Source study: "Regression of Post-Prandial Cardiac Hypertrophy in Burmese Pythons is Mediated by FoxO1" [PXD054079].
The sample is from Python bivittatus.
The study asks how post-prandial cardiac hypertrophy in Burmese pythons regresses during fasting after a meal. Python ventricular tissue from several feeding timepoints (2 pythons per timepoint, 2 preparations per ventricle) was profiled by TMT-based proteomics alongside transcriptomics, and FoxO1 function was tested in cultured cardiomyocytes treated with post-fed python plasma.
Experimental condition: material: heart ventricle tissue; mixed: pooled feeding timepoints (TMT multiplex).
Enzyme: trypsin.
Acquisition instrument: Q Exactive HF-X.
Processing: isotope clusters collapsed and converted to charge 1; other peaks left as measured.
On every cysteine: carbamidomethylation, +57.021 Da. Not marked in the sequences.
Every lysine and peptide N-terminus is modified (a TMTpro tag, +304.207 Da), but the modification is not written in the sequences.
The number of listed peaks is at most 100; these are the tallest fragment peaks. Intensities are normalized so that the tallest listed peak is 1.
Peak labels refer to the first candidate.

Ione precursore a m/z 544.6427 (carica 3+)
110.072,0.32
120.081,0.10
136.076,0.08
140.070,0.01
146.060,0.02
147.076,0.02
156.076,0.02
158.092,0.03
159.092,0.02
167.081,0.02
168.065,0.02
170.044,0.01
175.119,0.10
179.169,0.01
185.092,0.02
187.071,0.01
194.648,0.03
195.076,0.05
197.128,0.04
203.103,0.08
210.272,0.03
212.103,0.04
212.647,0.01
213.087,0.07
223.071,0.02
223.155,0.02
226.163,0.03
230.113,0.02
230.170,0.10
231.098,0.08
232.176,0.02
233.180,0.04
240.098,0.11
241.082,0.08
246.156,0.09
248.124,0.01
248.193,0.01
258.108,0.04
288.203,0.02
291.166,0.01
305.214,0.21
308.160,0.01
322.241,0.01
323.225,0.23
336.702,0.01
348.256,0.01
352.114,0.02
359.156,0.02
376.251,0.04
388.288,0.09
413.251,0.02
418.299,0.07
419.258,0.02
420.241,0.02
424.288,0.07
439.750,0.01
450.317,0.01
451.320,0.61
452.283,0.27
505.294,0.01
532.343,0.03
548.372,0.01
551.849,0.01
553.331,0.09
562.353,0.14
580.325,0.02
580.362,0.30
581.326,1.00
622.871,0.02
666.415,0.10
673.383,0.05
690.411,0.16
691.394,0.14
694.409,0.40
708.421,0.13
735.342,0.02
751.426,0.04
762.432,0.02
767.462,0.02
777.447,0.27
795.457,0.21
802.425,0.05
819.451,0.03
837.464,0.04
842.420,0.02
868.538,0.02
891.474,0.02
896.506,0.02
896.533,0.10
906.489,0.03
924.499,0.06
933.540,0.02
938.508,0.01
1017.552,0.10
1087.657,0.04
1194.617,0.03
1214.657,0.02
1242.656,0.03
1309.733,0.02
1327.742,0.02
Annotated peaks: 451.320 (y_1 +K), 226.163 (y_1^2), 580.362 (y_2 +E), 708.421 (y_3 +Q), 837.464 (y_4 +E), 938.508 (y_5 +T), 452.283 (b_1 +F), 581.326 (b_2 +E), 694.409 (b_3 +I), 795.457 (b_4 +T), 924.499 (b_5 +E), 562.353 (y_2-H2O), 690.411 (y_3-H2O), 691.394 (y_3-NH3), 819.451 (y_4-H2O), 777.447 (b_4-H2O), 906.489 (b_5-H2O), 424.288 (a_1), 553.331 (a_2), 666.415 (a_3), 767.462 (a_4), 896.506 (a_5), 203.103 (internal TE-CO), 213.087 (internal TE-H2O), 230.113 (internal EQ-CO), 231.098 (internal TE), 240.098 (internal EQ-H2O), 258.108 (internal EQ), 359.156 (internal TEQ), 120.081 (imm(F)), 305.214 (whole tag)
Possible sequences:
- FEITEQEK - firm
Mass error: -0.0 ppm
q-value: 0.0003
Protein: Sarcolemmal membrane-associated protein (SLMAP, A0A9F2QB94)
Taxon: Python bivittatus
Neutral mass: 1630.906 Da
Stretches of unproven order: none